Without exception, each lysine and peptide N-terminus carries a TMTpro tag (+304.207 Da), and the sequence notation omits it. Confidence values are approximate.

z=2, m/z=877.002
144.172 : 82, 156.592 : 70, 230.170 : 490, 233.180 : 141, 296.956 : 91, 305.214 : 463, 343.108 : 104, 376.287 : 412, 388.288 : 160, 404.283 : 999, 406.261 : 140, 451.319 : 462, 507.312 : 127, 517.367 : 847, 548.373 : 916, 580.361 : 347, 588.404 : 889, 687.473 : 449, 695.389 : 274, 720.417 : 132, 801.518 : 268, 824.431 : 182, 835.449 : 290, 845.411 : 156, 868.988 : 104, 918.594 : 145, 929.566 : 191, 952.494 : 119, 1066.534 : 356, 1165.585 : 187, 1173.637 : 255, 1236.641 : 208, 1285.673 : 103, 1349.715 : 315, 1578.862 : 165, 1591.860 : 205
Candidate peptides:
#1 VLAVNQEN[Deamidated]EK - confident
Elemental formula: C64[13C]14H131N15[15N]4O25 | Calculated mass: 1751.9915 Da | Protein match: Alpha-actinin-3 (Actn3, O88990) | Protein positions: 278-287 | Protein's organism: Mus musculus
Fragment ions:
305.214  cleaved tag
376.287  a1
404.283  b1
451.319  y1
517.367  b2
580.361  y2
588.404  b3
687.473  b4
695.389  y3
801.518  b5
824.431  y4
929.566  b6
952.494  y5
1066.534  y6
1173.637  b8
1236.641  y8
1285.673  b9-NH3
1349.715  y9

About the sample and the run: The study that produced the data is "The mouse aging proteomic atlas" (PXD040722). In terms of species, the sample is from Mus musculus. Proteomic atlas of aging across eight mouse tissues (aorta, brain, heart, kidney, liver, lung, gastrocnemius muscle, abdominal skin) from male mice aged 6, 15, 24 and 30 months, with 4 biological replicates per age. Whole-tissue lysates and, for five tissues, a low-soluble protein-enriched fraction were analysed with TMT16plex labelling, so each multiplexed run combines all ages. Sample details: strain: C57BL/6J; genotype: wild type; mixed in run: ages 6, 15, 24 and 30 months. Proteins were cut into peptides with trypsin. The spectra were recorded on Orbitrap Fusion Lumos.